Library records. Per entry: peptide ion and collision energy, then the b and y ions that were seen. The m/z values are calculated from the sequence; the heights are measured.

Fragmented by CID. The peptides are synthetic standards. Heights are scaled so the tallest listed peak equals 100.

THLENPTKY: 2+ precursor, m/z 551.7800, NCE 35
productMz:182.08, I:4, ann:y1+ | productMz:239.11, I:55, ann:b2+ | productMz:241.12, I:1, ann:b4++ | productMz:298.15, I:1, ann:b5++ | productMz:310.18, I:20, ann:y2+ | productMz:311.66, I:3, ann:y5++ | productMz:346.67, I:1, ann:b6++ | productMz:352.20, I:27, ann:b3+ | productMz:376.18, I:1, ann:y6++ | productMz:397.20, I:5, ann:b7++
productMz:411.22, I:3, ann:y3+ | productMz:461.24, I:10, ann:b8++ | productMz:481.24, I:15, ann:b4+ | productMz:501.26, I:24, ann:y8++ | productMz:508.28, I:22, ann:y4+ | productMz:595.28, I:34, ann:b5+ | productMz:622.32, I:18, ann:y5+ | productMz:692.34, I:6, ann:b6+ | productMz:751.36, I:32, ann:y6+ | productMz:793.38, I:67, ann:b7+
productMz:864.45, I:100, ann:y7+ | productMz:921.48, I:12, ann:b8+ | productMz:1001.51, I:1, ann:y8+

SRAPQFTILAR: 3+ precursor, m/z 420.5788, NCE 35
productMz:158.09, I:1, ann:b3++ | productMz:175.12, I:2, ann:y1+ | productMz:180.12, I:1, ann:y3++ | productMz:236.67, I:8, ann:y4++ | productMz:244.14, I:2, ann:b2+ | productMz:246.16, I:23, ann:y2+ | productMz:270.65, I:30, ann:b5++ | productMz:287.19, I:24, ann:y5++ | productMz:315.18, I:3, ann:b3+ | productMz:344.18, I:43, ann:b6++
productMz:359.24, I:100, ann:y3+ | productMz:360.72, I:36, ann:y6++ | productMz:394.71, I:72, ann:b7++ | productMz:412.23, I:2, ann:b4+ | productMz:451.25, I:65, ann:b8++ | productMz:472.32, I:54, ann:y4+ | productMz:473.28, I:14, ann:y8++ | productMz:507.79, I:31, ann:b9++ | productMz:508.80, I:5, ann:y9++ | productMz:540.29, I:18, ann:b5+
productMz:543.31, I:3, ann:b10++ | productMz:573.37, I:37, ann:y5+ | productMz:586.85, I:1, ann:y10++ | productMz:687.36, I:13, ann:b6+ | productMz:720.44, I:20, ann:y6+ | productMz:788.40, I:6, ann:b7+ | productMz:848.50, I:1, ann:y7+ | productMz:901.49, I:1, ann:b8+

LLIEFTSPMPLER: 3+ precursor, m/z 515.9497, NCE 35
productMz:175.12, I:4, ann:y1+ | productMz:209.13, I:1, ann:y3++ | productMz:227.18, I:38, ann:b2+ | productMz:257.65, I:14, ann:y4++ | productMz:304.16, I:2, ann:y2+ | productMz:323.17, I:1, ann:y5++ | productMz:340.26, I:6, ann:b3+ | productMz:371.70, I:4, ann:y6++ | productMz:415.22, I:5, ann:y7++ | productMz:417.25, I:5, ann:y3+
productMz:465.74, I:3, ann:y8++ | productMz:469.30, I:6, ann:b4+ | productMz:514.30, I:1, ann:y4+ | productMz:539.27, I:2, ann:y9++ | productMz:603.79, I:4, ann:y10++ | productMz:616.37, I:3, ann:b5+ | productMz:645.34, I:5, ann:y5+ | productMz:660.34, I:100, ann:y11++ | productMz:716.88, I:10, ann:y12++ | productMz:742.39, I:1, ann:y6+
productMz:804.45, I:1, ann:b7+ | productMz:829.42, I:1, ann:y7+ | productMz:901.50, I:2, ann:b8+ | productMz:930.47, I:1, ann:y8+ | productMz:1032.54, I:1, ann:b9+ | productMz:1129.60, I:1, ann:b10+

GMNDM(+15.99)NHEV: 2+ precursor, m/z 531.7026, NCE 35
productMz:189.07, I:12, ann:b2+ | productMz:247.13, I:1, ann:y2+ | productMz:303.11, I:3, ann:b3+ | productMz:323.14, I:1, ann:y5++ | productMz:380.65, I:1, ann:y6++ | productMz:384.19, I:9, ann:y3+ | productMz:408.64, I:1, ann:b7++ | productMz:418.14, I:9, ann:b4+ | productMz:437.67, I:100, ann:y7++ | productMz:473.16, I:41, ann:b8++
productMz:498.23, I:14, ann:y4+ | productMz:503.19, I:9, ann:y8++ | productMz:565.17, I:5, ann:b5+ | productMz:645.27, I:17, ann:y5+ | productMz:679.22, I:2, ann:b6+ | productMz:760.29, I:27, ann:y6+ | productMz:816.28, I:4, ann:b7+ | productMz:874.34, I:61, ann:y7+ | productMz:945.32, I:3, ann:b8+

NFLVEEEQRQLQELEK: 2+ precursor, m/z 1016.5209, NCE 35
productMz:375.20, I:47, ann:b3+ | productMz:389.24, I:19, ann:y3+ | productMz:474.27, I:12, ann:b4+ | productMz:518.28, I:22, ann:y4+ | productMz:522.30, I:1, ann:y8++ | productMz:573.28, I:4, ann:b9++ | productMz:586.33, I:6, ann:y9++ | productMz:603.31, I:5, ann:b5+ | productMz:637.31, I:24, ann:b10++ | productMz:646.34, I:20, ann:y5+
productMz:650.85, I:1, ann:y10++ | productMz:693.85, I:22, ann:b11++ | productMz:715.37, I:23, ann:y11++ | productMz:732.36, I:8, ann:b6+ | productMz:757.88, I:21, ann:b12++ | productMz:759.42, I:20, ann:y6+ | productMz:779.89, I:7, ann:y12++ | productMz:822.40, I:70, ann:b13++ | productMz:829.42, I:18, ann:y13++ | productMz:861.40, I:10, ann:b7+
productMz:878.95, I:6, ann:b14++ | productMz:885.97, I:43, ann:y14++ | productMz:887.48, I:16, ann:y7+ | productMz:943.47, I:10, ann:b15++ | productMz:959.50, I:15, ann:y15++ | productMz:989.46, I:11, ann:b8+ | productMz:1043.58, I:18, ann:y8+ | productMz:1145.56, I:33, ann:b9+ | productMz:1171.64, I:33, ann:y9+ | productMz:1273.62, I:33, ann:b10+
productMz:1300.69, I:26, ann:y10+ | productMz:1386.70, I:100, ann:b11+ | productMz:1429.73, I:23, ann:y11+ | productMz:1514.76, I:56, ann:b12+ | productMz:1558.77, I:22, ann:y12+ | productMz:1643.80, I:42, ann:b13+ | productMz:1657.84, I:11, ann:y13+ | productMz:1756.89, I:34, ann:b14+ | productMz:1770.92, I:4, ann:y14+ | productMz:1885.93, I:19, ann:b15+

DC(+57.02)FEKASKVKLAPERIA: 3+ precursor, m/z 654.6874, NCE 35
productMz:203.14, I:2, ann:y2+ | productMz:276.06, I:9, ann:b2+ | productMz:293.17, I:3, ann:y5++ | productMz:359.24, I:6, ann:y3+ | productMz:376.16, I:2, ann:b6++ | productMz:385.23, I:4, ann:y7++ | productMz:423.13, I:9, ann:b3+ | productMz:449.28, I:15, ann:y8++ | productMz:488.28, I:9, ann:y4+ | productMz:498.81, I:8, ann:y9++
productMz:533.26, I:12, ann:b9++ | productMz:562.86, I:16, ann:y10++ | productMz:585.34, I:86, ann:y5+ | productMz:597.30, I:100, ann:b10++ | productMz:606.38, I:13, ann:y11++ | productMz:641.90, I:24, ann:y12++ | productMz:656.37, I:1, ann:y6+ | productMz:680.27, I:15, ann:b5+ | productMz:689.36, I:55, ann:b12++ | productMz:705.94, I:29, ann:y13++
productMz:751.31, I:7, ann:b6+ | productMz:769.46, I:67, ann:y7+ | productMz:770.46, I:42, ann:y14++ | productMz:802.41, I:13, ann:b14++ | productMz:838.34, I:9, ann:b7+ | productMz:844.00, I:19, ann:y15++ | productMz:880.46, I:10, ann:b15++ | productMz:897.55, I:22, ann:y8+ | productMz:966.43, I:7, ann:b8+ | productMz:996.62, I:3, ann:y9+
productMz:1065.50, I:12, ann:b9+ | productMz:1124.71, I:5, ann:y10+ | productMz:1193.60, I:1, ann:b10+ | productMz:1211.75, I:1, ann:y11+ | productMz:1306.68, I:1, ann:b11+

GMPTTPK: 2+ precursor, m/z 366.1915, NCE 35
productMz:147.11, I:1, ann:y1+ | productMz:189.07, I:16, ann:b2+ | productMz:244.17, I:1, ann:y2+ | productMz:272.16, I:100, ann:y5++ | productMz:286.12, I:1, ann:b3+ | productMz:337.68, I:1, ann:y6++ | productMz:345.21, I:1, ann:y3+ | productMz:387.17, I:1, ann:b4+ | productMz:446.26, I:1, ann:y4+ | productMz:488.22, I:1, ann:b5+
productMz:543.31, I:63, ann:y5+ | productMz:585.27, I:1, ann:b6+

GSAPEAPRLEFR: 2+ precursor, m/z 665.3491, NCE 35
productMz:216.10, I:1, ann:b3+ | productMz:313.15, I:1, ann:b4+ | productMz:322.19, I:74, ann:y2+ | productMz:409.24, I:4, ann:y6++ | productMz:440.24, I:1, ann:b9++ | productMz:442.19, I:1, ann:b5+ | productMz:444.76, I:35, ann:y7++ | productMz:451.23, I:2, ann:y3+ | productMz:504.76, I:1, ann:b10++ | productMz:509.28, I:1, ann:y8++
productMz:513.23, I:1, ann:b6+ | productMz:557.80, I:16, ann:y9++ | productMz:564.31, I:5, ann:y4+ | productMz:578.29, I:1, ann:b11++ | productMz:593.32, I:5, ann:y10++ | productMz:636.84, I:4, ann:y11++ | productMz:720.42, I:1, ann:y5+ | productMz:766.38, I:3, ann:b8+ | productMz:817.47, I:3, ann:y6+ | productMz:879.47, I:3, ann:b9+
productMz:888.51, I:1, ann:y7+ | productMz:1008.51, I:100, ann:b10+ | productMz:1017.55, I:1, ann:y8+ | productMz:1114.60, I:1, ann:y9+ | productMz:1155.58, I:9, ann:b11+ | productMz:1185.64, I:1, ann:y10+

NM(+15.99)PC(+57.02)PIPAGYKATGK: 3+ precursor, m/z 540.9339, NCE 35
productMz:153.09, I:1, ann:y3++ | productMz:204.13, I:1, ann:y2+ | productMz:262.09, I:13, ann:b2+ | productMz:305.18, I:1, ann:y3+ | productMz:334.19, I:1, ann:y6++ | productMz:359.14, I:1, ann:b3+ | productMz:362.70, I:1, ann:y7++ | productMz:376.22, I:1, ann:y4+ | productMz:446.75, I:6, ann:y9++ | productMz:503.29, I:4, ann:y10++
productMz:504.31, I:1, ann:y5+ | productMz:519.17, I:3, ann:b4+ | productMz:551.82, I:4, ann:y11++ | productMz:616.22, I:1, ann:b5+ | productMz:623.29, I:1, ann:b11++ | productMz:631.83, I:2, ann:y12++ | productMz:658.81, I:1, ann:b12++ | productMz:667.38, I:1, ann:y6+ | productMz:680.36, I:100, ann:y13++ | productMz:709.33, I:1, ann:b13++
productMz:724.40, I:1, ann:y7+ | productMz:729.31, I:2, ann:b6+ | productMz:737.84, I:1, ann:b14++ | productMz:753.88, I:1, ann:y14++ | productMz:795.44, I:1, ann:y8+ | productMz:892.49, I:4, ann:y9+ | productMz:897.40, I:1, ann:b8+ | productMz:954.42, I:1, ann:b9+ | productMz:1102.63, I:2, ann:y11+ | productMz:1117.48, I:1, ann:b10+

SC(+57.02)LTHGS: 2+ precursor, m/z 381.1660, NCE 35
productMz:163.07, I:2, ann:y2+ | productMz:201.09, I:1, ann:y4++ | productMz:248.07, I:51, ann:b2+ | productMz:257.63, I:1, ann:y5++ | productMz:300.13, I:10, ann:y3+ | productMz:300.13, I:10, ann:b5++ | productMz:328.64, I:4, ann:b6++ | productMz:337.65, I:13, ann:y6++ | productMz:361.15, I:10, ann:b3+ | productMz:401.18, I:27, ann:y4+
productMz:462.20, I:3, ann:b4+ | productMz:514.26, I:100, ann:y5+ | productMz:599.26, I:3, ann:b5+ | productMz:656.28, I:1, ann:b6+ | productMz:674.29, I:2, ann:y6+

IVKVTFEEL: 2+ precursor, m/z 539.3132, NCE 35
productMz:213.16, I:27, ann:b2+ | productMz:261.14, I:23, ann:y2+ | productMz:271.19, I:1, ann:b5++ | productMz:341.25, I:12, ann:b3+ | productMz:344.72, I:1, ann:b6++ | productMz:390.19, I:9, ann:y3+ | productMz:409.24, I:4, ann:b7++ | productMz:433.24, I:1, ann:y7++ | productMz:440.32, I:19, ann:b4+ | productMz:473.77, I:76, ann:b8++
productMz:482.77, I:10, ann:y8++ | productMz:638.30, I:13, ann:y5+ | productMz:688.44, I:16, ann:b6+ | productMz:737.37, I:39, ann:y6+ | productMz:817.48, I:47, ann:b7+ | productMz:865.47, I:100, ann:y7+ | productMz:946.52, I:35, ann:b8+ | productMz:964.53, I:6, ann:y8+